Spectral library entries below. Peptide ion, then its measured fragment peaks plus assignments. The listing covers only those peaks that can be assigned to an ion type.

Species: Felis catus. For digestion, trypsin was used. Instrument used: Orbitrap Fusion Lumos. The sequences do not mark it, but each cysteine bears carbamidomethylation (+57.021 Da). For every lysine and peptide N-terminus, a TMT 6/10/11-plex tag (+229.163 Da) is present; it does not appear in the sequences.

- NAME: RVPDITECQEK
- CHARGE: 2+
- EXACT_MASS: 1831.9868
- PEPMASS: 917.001
mz  height  label
230.169  567  tag ion
376.275  402  y1
386.269  312  b1
457.343  155  a2
697.420  417  b4
793.404  218  y4
907.984  203  precursor-H2O++
908.483  1000  precursor-NH3++
1040.588  198  b7
1136.577  391  y7
1348.658  190  y9
How sure: almost certain

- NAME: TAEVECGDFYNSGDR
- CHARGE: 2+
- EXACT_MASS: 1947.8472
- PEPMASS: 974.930
mz  height  label
120.080  174  imm. F
175.118  922  y1
230.170  754  tag ion
331.216  336  b1
347.166  294  y3
503.305  210  a3
531.296  764  b3
630.364  299  b4
759.408  720  b5
858.372  1000  y7
965.922  270  precursor-H2O++
1091.483  647  b8
1190.457  257  y10
How sure: almost certain

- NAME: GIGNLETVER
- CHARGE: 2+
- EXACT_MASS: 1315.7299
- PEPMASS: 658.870
mz  height  label
158.091  161  y1-NH3
175.118  1000  y1
230.169  687  tag ion
287.134  181  y2-NH3
287.190  333  b1
372.279  257  a2
400.274  268  b2
504.275  418  y4
571.338  579  b4
649.861  473  precursor-H2O++
656.427  181  a5
684.422  466  b5
813.463  816  b6
896.499  203  b7-H2O
914.511  526  b7
917.464  376  y8
1013.579  221  b8
1030.548  158  y9
1142.611  445  b9
How sure: almost certain